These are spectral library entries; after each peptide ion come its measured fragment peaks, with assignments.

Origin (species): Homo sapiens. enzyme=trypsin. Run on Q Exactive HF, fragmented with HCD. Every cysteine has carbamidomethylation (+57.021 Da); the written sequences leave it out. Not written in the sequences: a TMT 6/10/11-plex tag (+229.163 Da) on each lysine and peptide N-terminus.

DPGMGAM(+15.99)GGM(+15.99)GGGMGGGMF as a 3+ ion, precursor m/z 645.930
[
(110.072,198)
(113.071,111)
(115.050,39) (internal GG)
(120.081,999) (imm F)
(136.076,53)
(153.066,37)
(161.074,56) (internal GM-CO)
(166.086,350) (y1)
(172.072,108) (internal GGG)
(175.119,70)
(189.069,51) (internal GM)
(198.087,39)
(205.064,140) (internal M(+15.99)G)
(210.087,49)
(227.114,99)
(230.170,398) (tag ion)
(230.176,128)
(246.091,44) (internal GMG)
(248.181,206)
(249.123,48)
(262.086,90) (internal M(+15.99)GG)
(267.109,48)
(273.212,73)
(284.135,53)
(297.127,39) (y2)
(312.130,64)
(317.201,50) (a1)
(319.107,64) (internal GGM(+15.99)G)
(341.156,35)
(344.170,106)
(345.196,382) (b1)
(361.711,61)
(369.152,61)
(376.275,132)
(379.689,96)
(384.296,63)
(427.216,35)
(430.286,50)
(453.207,145)
(456.803,45)
(458.281,67)
(464.232,37)
(478.229,62)
(481.718,91)
(499.271,297) (b3)
(510.228,142)
(545.313,76)
(583.746,50)
(602.317,101) (a4)
(608.768,48)
(618.366,61)
(630.312,265) (b4)
(637.279,67)
(641.382,49)
(687.334,494) (b5)
(716.366,46)
(730.376,160) (a6)
(758.371,593) (b6)
(841.408,68) (b7-CH4SO)
(898.430,39) (b8-CH4SO)
(905.406,139) (b7)
(955.451,86) (b9-CH4SO)
(962.428,53) (b8)
(1019.449,113) (b9)
]
Conf.: strong
Could also be: DPGMGAM(+15.99)GGMGGGM(+15.99)GGGMF - very weak

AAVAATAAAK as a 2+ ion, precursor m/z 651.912
[
(110.072,53)
(159.140,14)
(173.150,137)
(175.156,45)
(176.160,74)
(176.166,158)
(186.087,16)
(186.153,43)
(188.160,39)
(188.166,38)
(192.077,16)
(195.087,13)
(209.165,22)
(229.167,16)
(230.170,779) (tag ion)
(230.177,377)
(239.150,16)
(248.181,25)
(257.161,14)
(266.125,31)
(273.212,61) (a1)
(301.207,101) (b1)
(323.146,23)
(339.234,148)
(339.242,46)
(344.249,45) (a2)
(367.230,348)
(372.244,153) (b2)
(376.276,87) (y1)
(377.157,23)
(380.167,14)
(384.254,55)
(384.297,13)
(394.220,19)
(443.318,36) (a3)
(447.313,67) (y2)
(467.295,99)
(471.313,128) (b3)
(495.290,637)
(508.322,32)
(518.350,58) (y3)
(524.316,96)
(535.284,17)
(542.350,92) (b4)
(551.328,16)
(552.312,999)
(589.387,37) (y4)
(606.357,33)
(613.387,73) (b5)
(623.385,562)
(690.435,44) (y5)
(696.425,21) (b6-H2O)
(714.435,38) (b6)
(761.472,39) (y6)
(767.462,24) (b7-H2O)
(785.473,30) (b7)
(832.510,65) (y7)
(856.509,46) (b8)
(931.579,18) (y8)
(1002.616,18) (y9)
(1144.693,16)
(1145.691,28)
(1147.701,17)
(1148.697,27)
]
Conf.: very strong

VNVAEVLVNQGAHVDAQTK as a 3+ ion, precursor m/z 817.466
[
(110.072,999) (imm H)
(120.081,73)
(124.087,67)
(136.076,92)
(173.150,52)
(181.108,43) (internal AH-CO)
(188.160,67)
(209.103,101) (internal AH)
(209.140,157) (internal HV-CO)
(213.160,47) (internal VL)
(214.119,70) (internal NV)
(226.082,46)
(226.119,42)
(230.170,913) (tag ion)
(230.177,114)
(237.135,126) (internal HV)
(243.109,86) (internal NQ)
(248.181,171)
(248.187,62)
(266.125,71) (internal GAH)
(299.170,62)
(300.130,52) (internal NQG)
(300.156,47) (internal VAE)
(301.244,136) (a1)
(307.197,44)
(329.238,197) (b1)
(334.151,42)
(352.162,58) (internal HVD)
(371.719,44)
(376.276,405) (y1)
(414.198,50) (internal NVAE)
(421.253,103)
(423.198,43) (internal AHVD)
(429.266,60)
(443.282,216) (b2)
(477.324,273) (y2)
(477.795,50)
(514.290,52) (y7 2+)
(514.355,151) (a3)
(515.304,145)
(542.350,276) (b3)
(547.795,45)
(588.357,56) (y3-NH3)
(605.382,126) (y3)
(613.387,259) (b4)
(676.419,422) (y4)
(706.433,46)
(713.406,51)
(714.436,103) (a5)
(723.388,66)
(742.430,995) (b5)
(773.436,41) (y5-H2O)
(791.446,556) (y5)
(806.506,48)
(813.504,69) (a6)
(841.498,815) (b6)
(890.515,317) (y6)
(954.582,525) (b7)
(957.527,100)
(1027.574,102) (y7)
(1053.651,174) (b8)
(1155.632,74) (y9)
(1167.694,50) (b9)
(1423.810,49) (b12)
]
Conf.: very strong

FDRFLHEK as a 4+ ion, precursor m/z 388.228
[
(110.072,999) (imm H)
(112.087,36) (imm R-NH3)
(115.087,32)
(120.081,216) (imm F)
(157.126,32)
(159.092,125)
(168.081,27)
(173.150,32)
(176.160,30)
(186.153,37)
(188.160,49)
(198.128,29)
(223.155,19)
(230.170,601) (tag ion)
(230.176,31)
(244.157,46) (y2-H2O 2+)
(247.197,28)
(248.181,56)
(250.147,66)
(258.660,129)
(294.671,40)
(303.682,23)
(310.689,60)
(321.692,44) (y3 2+)
(324.185,18)
(324.687,645) (b3 2+)
(330.234,78)
(331.254,25)
(339.866,66)
(345.196,33)
(349.243,27) (a1)
(358.229,310)
(359.249,18) (y1-NH3)
(368.205,19)
(375.256,24)
(376.276,551) (y1)
(377.239,54) (b1)
(384.224,134)
(397.730,91)
(398.221,121) (b4 2+)
(415.251,30)
(417.261,22) (internal RFL)
(432.277,17)
(440.766,406)
(454.763,82) (b5 2+)
(487.308,140) (y2-H2O)
(492.266,176) (b2)
(505.318,452) (y2)
(509.294,189)
(516.313,86)
(523.293,63) (b6 2+)
(544.308,135)
(606.344,18)
(631.340,71) (b3-NH3)
(642.377,30) (y3)
(722.398,17)
(723.398,22)
(725.407,21)
(750.416,25)
(778.408,42) (b4-NH3)
(860.455,20)
(880.524,23) (a5)
(891.494,36) (b5-NH3)
(908.519,16) (b5)
]
Conf.: very strong

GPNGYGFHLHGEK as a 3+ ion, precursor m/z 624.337
[
(110.072,999) (imm H)
(120.081,203) (imm F)
(136.076,77) (imm Y)
(166.061,29)
(173.150,41)
(175.119,25)
(176.160,26)
(176.166,22)
(178.134,20)
(186.153,21)
(188.160,30)
(195.088,53) (internal HG)
(223.155,64) (internal HL-CO)
(230.170,387) (tag ion)
(230.176,79)
(234.124,24)
(248.181,41)
(251.150,76) (internal HL)
(257.140,27) (internal FH-CO)
(259.197,16) (a1)
(269.124,17) (internal PNG)
(285.135,18) (internal FH)
(287.192,55) (b1)
(306.120,26) (internal HGE-H2O)
(324.130,27) (internal HGE)
(337.179,18)
(339.232,26)
(342.156,16) (internal GFH)
(350.203,137) (y4 2+)
(367.230,49)
(370.199,22)
(376.276,194) (y1)
(389.226,23)
(424.250,51)
(487.308,19) (y2-H2O)
(498.287,44) (b3)
(505.318,103) (y2)
(514.321,21)
(516.267,45)
(525.299,134)
(530.264,47) (b8 2+)
(542.272,18)
(553.295,172)
(555.309,118) (b4)
(561.337,19)
(562.340,513) (y3)
(591.843,22)
(592.359,16)
(690.377,106) (a5)
(699.399,279) (y4)
(718.372,114) (b5)
(747.399,28) (a6)
(774.388,18)
(775.393,414) (b6)
(792.419,19)
(812.483,66) (y5)
(877.440,18)
(893.463,16)
(894.467,359) (a7)
(921.459,16)
(922.462,407) (b7)
(1031.526,68) (a8)
(1059.521,70) (b8)
(1088.581,16)
]
Conf.: very strong

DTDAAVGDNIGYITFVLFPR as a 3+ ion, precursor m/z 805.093
[
(115.087,23)
(120.081,85) (imm F)
(136.076,242) (imm Y)
(140.082,42)
(158.092,35) (y1-NH3)
(173.056,59) (internal GD)
(175.119,150) (y1)
(185.056,29)
(193.097,44) (internal GY-CO)
(197.129,28) (internal IT-H2O)
(200.139,33) (internal NI-CO)
(212.139,27)
(215.139,35) (internal IT)
(219.149,32) (internal FV-CO)
(221.092,34) (internal GY)
(221.128,59) (internal TF-CO)
(228.134,34) (internal NI)
(230.077,44) (internal DN)
(230.170,40) (tag ion)
(242.077,35)
(247.144,41) (internal FV)
(249.123,100) (internal TF)
(249.160,32)
(255.145,190) (y2-NH3)
(269.088,29)
(272.124,45) (internal VGD)
(272.172,192) (y2)
(287.099,71) (internal GDN)
(334.176,29) (internal IGY)
(337.151,31)
(344.197,41)
(345.197,69) (b1)
(348.192,83) (internal TFV)
(352.177,31)
(386.167,39) (internal VGDN)
(401.711,27)
(402.214,70) (y3-NH3)
(417.213,31)
(419.240,160) (y3)
(435.224,23) (internal GYIT)
(446.245,34) (b2)
(461.276,41) (internal ITFV)
(532.324,108) (y4)
(561.272,440) (b3)
(564.282,25)
(601.299,47)
(604.315,32) (a4)
(621.296,31)
(631.393,85) (y5)
(632.309,504) (b4)
(675.351,135) (a5)
(685.335,29) (b5-H2O)
(703.346,999) (b5)
(774.419,57) (a6)
(778.461,110) (y6)
(802.414,337) (b6)
(859.436,69) (b7)
(879.509,207) (y7)
(974.463,229) (b8)
(992.593,127) (y8)
(1088.506,186) (b9)
(1155.656,56) (y9)
(1212.678,254) (y10)
(1258.612,40) (b11)
]
Conf.: very strong